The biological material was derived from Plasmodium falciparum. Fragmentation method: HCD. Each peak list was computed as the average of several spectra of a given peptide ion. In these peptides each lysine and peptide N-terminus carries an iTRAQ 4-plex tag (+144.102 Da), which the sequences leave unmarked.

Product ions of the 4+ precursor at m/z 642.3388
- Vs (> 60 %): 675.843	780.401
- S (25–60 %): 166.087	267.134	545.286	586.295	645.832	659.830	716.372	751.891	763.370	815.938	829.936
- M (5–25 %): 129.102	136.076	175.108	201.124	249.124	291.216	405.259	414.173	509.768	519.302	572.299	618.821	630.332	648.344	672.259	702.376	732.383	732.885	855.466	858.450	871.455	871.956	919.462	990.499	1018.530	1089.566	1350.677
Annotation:
m/z 675.84: b9(2+)
m/z 545.29: b7(2+)
m/z 815.94: b12-17(2+)
m/z 763.37: y5
m/z 509.77: b6(2+)
m/z 136.08: imm Y
m/z 1089.57: b7
m/z 618.82: b8(2+)
m/z 291.22: y1
m/z 732.89: b10(2+) M+1
m/z 732.38: b10(2+)
m/z 519.30: y3
m/z 990.50: y8
m/z 919.46: y7
m/z 405.26: y2
m/z 1350.68: b9
m/z 855.47: b5
m/z 648.34: y4
m/z 1018.53: b6
m/z 630.33: y4-18
Sequence: RFFPYYAFNILAGVDENNK (99%)
Chemical formula: C116[13C]6H176N28[15N]2O31 | Calculated mass: 2565.3260 Da | Intensity explained: 42% | Bond coverage: 13 of 18 | Order not fixed by the main ion series: R1-Y5, G13-V14